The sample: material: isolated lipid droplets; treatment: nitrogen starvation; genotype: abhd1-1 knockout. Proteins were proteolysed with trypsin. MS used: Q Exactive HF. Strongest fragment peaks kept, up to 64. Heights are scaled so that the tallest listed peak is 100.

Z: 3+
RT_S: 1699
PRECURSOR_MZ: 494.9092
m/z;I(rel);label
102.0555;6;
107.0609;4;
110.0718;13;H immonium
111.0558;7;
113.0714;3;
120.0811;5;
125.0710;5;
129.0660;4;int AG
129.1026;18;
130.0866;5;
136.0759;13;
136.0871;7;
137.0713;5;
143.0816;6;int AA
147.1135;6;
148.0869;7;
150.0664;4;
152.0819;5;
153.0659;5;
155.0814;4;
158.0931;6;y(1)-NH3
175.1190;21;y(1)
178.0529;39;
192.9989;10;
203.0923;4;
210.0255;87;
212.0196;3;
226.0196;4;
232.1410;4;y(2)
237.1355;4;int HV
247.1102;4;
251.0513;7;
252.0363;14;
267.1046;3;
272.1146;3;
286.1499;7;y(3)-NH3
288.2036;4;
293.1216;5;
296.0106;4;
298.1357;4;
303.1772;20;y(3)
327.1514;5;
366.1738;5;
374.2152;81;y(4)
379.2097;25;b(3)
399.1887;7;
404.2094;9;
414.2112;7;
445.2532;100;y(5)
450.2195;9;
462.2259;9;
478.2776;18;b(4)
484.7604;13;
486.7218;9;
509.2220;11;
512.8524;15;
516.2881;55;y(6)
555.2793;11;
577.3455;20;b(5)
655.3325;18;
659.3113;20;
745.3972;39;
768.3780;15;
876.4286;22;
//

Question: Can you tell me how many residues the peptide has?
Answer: The peptide has 14 residues.

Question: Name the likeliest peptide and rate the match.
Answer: LQHVVDDC(cam)AAAAGR
Certainty: high, 99%

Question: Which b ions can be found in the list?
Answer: b3, b4 and b5.

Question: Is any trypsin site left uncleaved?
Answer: No site was missed.

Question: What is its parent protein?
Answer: Uncharacterized protein (CHLRE_14g610501v5, A0A2K3CX72), residues 143 to 156.